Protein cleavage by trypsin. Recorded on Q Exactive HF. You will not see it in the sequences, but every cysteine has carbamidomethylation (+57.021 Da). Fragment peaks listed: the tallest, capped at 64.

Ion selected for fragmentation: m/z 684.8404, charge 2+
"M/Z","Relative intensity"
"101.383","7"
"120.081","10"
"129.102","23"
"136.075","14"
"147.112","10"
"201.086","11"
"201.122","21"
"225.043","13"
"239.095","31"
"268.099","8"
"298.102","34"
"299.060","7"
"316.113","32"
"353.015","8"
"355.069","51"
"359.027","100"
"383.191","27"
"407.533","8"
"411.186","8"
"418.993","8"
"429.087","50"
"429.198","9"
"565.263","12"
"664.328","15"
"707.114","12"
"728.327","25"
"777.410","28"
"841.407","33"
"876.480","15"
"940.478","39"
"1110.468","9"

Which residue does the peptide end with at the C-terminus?
Lysine, symbol K.

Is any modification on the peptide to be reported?
Affirmative: oxidation on M8.

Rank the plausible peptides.
EADLVLYM[+15.9949]VDGK, confident

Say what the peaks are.
  129.102 y1-H2O
  136.075 immonium Y
  147.112 y1
  201.086 b2
  298.102 b3-H2O
  316.113 b3
  411.186 b4-H2O
  429.198 b4
  565.263 y5
  664.328 y6-CH4SO
  728.327 y6
  777.410 y7-CH4SO
  841.407 y7
  876.480 y8-CH4SO
  940.478 y8

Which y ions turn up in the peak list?
y1, y5, y6, y7 and y8.

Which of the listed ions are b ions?
b2, b3 and b4.